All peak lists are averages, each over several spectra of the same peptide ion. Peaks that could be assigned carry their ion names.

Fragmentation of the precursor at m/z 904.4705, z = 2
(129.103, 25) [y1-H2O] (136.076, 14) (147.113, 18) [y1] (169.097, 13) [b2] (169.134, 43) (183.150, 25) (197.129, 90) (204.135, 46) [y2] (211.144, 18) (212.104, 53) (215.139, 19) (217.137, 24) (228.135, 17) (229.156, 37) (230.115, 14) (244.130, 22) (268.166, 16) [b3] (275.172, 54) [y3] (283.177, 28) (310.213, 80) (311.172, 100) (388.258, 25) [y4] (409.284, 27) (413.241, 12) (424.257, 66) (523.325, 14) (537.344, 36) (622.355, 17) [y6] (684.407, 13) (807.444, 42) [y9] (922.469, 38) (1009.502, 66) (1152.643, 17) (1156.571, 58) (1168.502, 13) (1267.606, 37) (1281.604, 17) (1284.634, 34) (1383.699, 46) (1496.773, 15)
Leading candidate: APVIVQF(no2)SNGGASFIAGK, 90%
Molecular formula: C81H126N22O25 | Calculated mass: 1806.9264 Da | Backbone bonds with an ion: 8 of 17 | Stretches of unproven order: A1-P2, I4-N9, G10-A12, S13-F14

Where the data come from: Sample: Escherichia coli. Precursor fragmentation: HCD.